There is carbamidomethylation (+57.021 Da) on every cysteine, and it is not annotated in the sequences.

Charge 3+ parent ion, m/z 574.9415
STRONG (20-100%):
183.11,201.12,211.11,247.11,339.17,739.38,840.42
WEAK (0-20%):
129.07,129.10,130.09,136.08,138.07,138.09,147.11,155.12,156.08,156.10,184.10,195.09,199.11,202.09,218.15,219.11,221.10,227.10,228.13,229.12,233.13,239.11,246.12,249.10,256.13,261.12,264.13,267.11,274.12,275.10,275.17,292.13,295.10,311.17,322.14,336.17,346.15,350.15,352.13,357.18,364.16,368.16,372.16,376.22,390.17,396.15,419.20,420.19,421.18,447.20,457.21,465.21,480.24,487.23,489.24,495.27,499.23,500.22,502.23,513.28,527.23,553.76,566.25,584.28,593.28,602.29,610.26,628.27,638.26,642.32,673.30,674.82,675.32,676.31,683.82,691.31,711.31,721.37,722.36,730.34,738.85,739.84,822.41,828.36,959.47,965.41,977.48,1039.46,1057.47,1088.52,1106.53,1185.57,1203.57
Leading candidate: EVQYPEHTPEHTGAK (very strong)
Modified residues: none | Calculated mass: 1721.8009 Da | Intensity explained: 73% | Source protein: Uncharacterized protein (LtaPh_0301400, A0A640KCN9) | Taxon: Leishmania tarentolae | Measured neutral mass: 1721.803 Da | Order taken from the database: E1-V2
Annotated peaks: 147.11: y1, 218.15: y2, 275.17: y3, 138.09: y3 2+, 376.22: y4, 513.28: y5, 642.32: y6, 739.38: y7, 840.42: y8, 977.48: y9, 489.24: y9 2+, 1106.53: y10, 553.76: y10 2+, 1203.57: y11, 602.29: y11 2+, 683.82: y12 2+, 229.12: b2, 357.18: b3, 129.10: y1-H2O, 130.09: y1-NH3, 495.27: y5-H2O, 721.37: y7-H2O, 822.41: y8-H2O, 959.47: y9-H2O, 480.24: y9-H2O 2+, 1088.52: y10-H2O, 1185.57: y11-H2O, 593.28: y11-H2O 2+, 674.82: y12-H2O 2+, 738.85: y13-H2O 2+, 211.11: b2-H2O, 339.17: b3-H2O, 502.23: b4-H2O, 201.12: a2, 129.07: int(GA), 199.11: int(TP), 221.10: int(HT-H2O), 227.10: int(PE), 228.13: int(VQ), 233.13: int(YP-CO), 239.11: int(HT), 249.10: int(EH-H2O), 261.12: int(YP), 264.13: int(QY-CO), 267.11: int(EH), 292.13: int(QY), 336.17: int(HTP), 346.15: int(PEH-H2O), 350.15: int(EHT-H2O), 364.16: int(PEH), 368.16: int(EHT), 372.16: int(YPE-H2O), 390.17: int(YPE), 465.21: int(PEHT), 527.23: int(YPEH), 691.31: int(PEHTPE), 136.08: Imm-Y, 675.32: y12-H2O 2+ isotope

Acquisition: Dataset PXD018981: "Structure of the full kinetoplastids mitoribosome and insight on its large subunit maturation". Species listed for the study: Leishmania tarentolae and Trypanosoma cruzi cruzi. Proteolysis: trypsin. How were the spectra acquired? On Q Exactive, using HCD.